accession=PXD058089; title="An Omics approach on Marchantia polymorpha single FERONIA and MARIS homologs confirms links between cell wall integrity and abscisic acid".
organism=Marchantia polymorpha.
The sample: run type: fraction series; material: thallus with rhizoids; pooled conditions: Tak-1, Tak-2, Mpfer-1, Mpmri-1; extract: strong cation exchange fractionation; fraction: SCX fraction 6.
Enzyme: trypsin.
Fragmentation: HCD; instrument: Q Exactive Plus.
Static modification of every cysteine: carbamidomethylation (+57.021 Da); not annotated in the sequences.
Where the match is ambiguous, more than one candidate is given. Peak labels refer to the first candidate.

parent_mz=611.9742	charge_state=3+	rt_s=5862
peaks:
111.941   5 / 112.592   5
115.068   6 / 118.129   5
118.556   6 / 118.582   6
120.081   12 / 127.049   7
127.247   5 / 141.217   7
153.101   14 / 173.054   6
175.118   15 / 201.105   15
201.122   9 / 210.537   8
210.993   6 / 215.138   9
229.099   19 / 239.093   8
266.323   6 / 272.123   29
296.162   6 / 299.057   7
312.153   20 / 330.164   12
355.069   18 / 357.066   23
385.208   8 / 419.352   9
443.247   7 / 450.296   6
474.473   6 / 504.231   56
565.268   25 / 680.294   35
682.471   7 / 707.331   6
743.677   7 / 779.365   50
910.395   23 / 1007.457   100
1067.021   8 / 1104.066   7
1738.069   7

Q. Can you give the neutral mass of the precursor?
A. 1832.901 Da, obtained as 3 × (m/z − 1.00728).

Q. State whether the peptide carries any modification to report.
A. No reportable modification.

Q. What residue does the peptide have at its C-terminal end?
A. Arginine, R.

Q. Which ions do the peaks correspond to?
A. 120.081 (imm. F) | 173.054 (b2) | 175.118 (y1) | 201.105 (internal-PM-CO) | 201.122 (internal-SL) | 229.099 (internal-PM) | 272.123 (b3) | 312.153 (internal-IES-H2O) | 330.164 (internal-IES) | 385.208 (b4) | 443.247 (internal-IESL) | 504.231 (y8++) | 565.268 (y4) | 680.294 (y5) | 779.365 (y6) | 910.395 (y7) | 1007.457 (y8)

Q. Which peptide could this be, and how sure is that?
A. GDVIESLLPMVDNFER (99%)

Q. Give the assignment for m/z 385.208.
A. Ion: b4. m/z: 385.208. Corresponds to the first 4 residues (GDVI), charge 1+.

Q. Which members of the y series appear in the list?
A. y1, y4, y5, y6, y7 and y8.

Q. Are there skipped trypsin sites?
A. Missed sites: 0.

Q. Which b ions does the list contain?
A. b2, b3 and b4.